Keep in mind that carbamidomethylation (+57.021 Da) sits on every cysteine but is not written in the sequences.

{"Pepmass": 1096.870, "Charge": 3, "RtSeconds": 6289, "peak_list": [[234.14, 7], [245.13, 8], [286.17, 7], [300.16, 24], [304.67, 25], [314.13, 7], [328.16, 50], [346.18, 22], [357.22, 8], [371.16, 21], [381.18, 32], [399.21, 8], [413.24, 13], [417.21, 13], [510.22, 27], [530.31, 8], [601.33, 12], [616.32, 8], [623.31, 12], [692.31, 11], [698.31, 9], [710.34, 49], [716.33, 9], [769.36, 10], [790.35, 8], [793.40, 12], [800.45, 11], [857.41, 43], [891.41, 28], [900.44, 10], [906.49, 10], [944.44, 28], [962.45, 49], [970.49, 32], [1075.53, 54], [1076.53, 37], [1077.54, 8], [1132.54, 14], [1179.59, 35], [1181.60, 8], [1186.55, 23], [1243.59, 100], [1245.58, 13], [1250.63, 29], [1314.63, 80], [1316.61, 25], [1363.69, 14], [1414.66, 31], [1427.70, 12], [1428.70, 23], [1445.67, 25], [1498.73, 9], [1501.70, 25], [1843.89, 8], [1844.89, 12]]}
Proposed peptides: {"TAIAM[+15.9949]GMAQALGPDTPFTAIAGSEIFSLEM[+15.9949]SK": 0.50, "TAIAMGM[+15.9949]AQALGPDTPFTAIAGSEIFSLEM[+15.9949]SK": 0.50}
Same sequence; the site is what is uncertain.
Source protein: RuvB-like 2 (RUVBL2, Q9Y230)
Position in protein: 84-115
Taxon: Homo sapiens
Precursor neutral mass: 3287.588 Da
Interpreted peaks for the leading candidate: 234.14 y2, 245.13 internal PF, 286.17 b3, 314.13 internal PDT, 357.22 b4, 371.16 internal GPDT, 381.18 y3, 417.21 internal PFTA, 510.22 y4, 601.33 internal PFTAIA, 623.31 y5, 692.31 b7, 710.34 y6, 857.41 y7, 891.41 b9, 906.49 y8-CH4SO, 944.44 b10-H2O, 962.45 b10, 970.49 y8, 1075.53 b11, 1132.54 b12, 1179.59 y11-CH4SO, 1186.55 y10, 1243.59 y11, 1250.63 y12-CH4SO, 1314.63 y12, 1427.70 y13, 1445.67 b15, 1498.73 y14, 1843.89 y17, 1844.89 y17 iso1

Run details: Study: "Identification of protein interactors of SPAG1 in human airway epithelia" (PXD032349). Sample origin: Homo sapiens. Digestion enzyme: trypsin. For these measurements the instrument was Q Exactive HF and fragmentation was done by HCD.